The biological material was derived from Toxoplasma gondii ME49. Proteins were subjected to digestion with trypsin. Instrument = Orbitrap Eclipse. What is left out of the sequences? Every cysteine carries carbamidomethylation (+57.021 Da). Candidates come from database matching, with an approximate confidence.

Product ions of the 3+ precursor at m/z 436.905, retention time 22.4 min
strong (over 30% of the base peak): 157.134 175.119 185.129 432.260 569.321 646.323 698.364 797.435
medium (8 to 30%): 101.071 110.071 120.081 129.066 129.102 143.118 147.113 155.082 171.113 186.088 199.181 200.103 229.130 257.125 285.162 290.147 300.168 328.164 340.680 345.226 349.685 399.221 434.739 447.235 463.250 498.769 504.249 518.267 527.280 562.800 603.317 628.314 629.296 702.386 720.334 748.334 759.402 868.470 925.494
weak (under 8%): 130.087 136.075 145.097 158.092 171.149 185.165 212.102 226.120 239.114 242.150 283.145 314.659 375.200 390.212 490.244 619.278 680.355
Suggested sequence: ALAGAGAVEHSAVR - 99%
Intensity explained: 69%
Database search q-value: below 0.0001
Source protein: Uncharacterized protein (TGME49_257430, A0A125YXV7)
Protein's organism: Toxoplasma gondii
Precursor neutral mass: 1307.693 Da
Residues the ladder does not order: A1-L2
Assigned peaks: {"175.119": "y1", "345.226": "y3", "432.260": "y4", "569.321": "y5", "285.162": "y5^2+", "698.364": "y6", "349.685": "y6^2+", "797.435": "y7", "399.221": "y7^2+", "868.470": "y8", "434.739": "y8^2+", "925.494": "y9", "463.250": "y9^2+", "498.769": "y10^2+", "527.280": "y11^2+", "562.800": "y12^2+", "185.129": "b2", "518.267": "b12^2+", "158.092": "y1-NH3", "680.355": "y6-H2O", "340.680": "y6-H2O^2+", "390.212": "y7-H2O^2+", "157.134": "a2", "101.071": "int(AG-CO)", "129.066": "int(AG)", "143.118": "int(AV-CO)", "171.113": "int(AV)", "186.088": "int(GAG)", "200.103": "int(AGA)", "242.150": "int(LAG)", "257.125": "int(AGAG)", "110.071": "Imm-H"}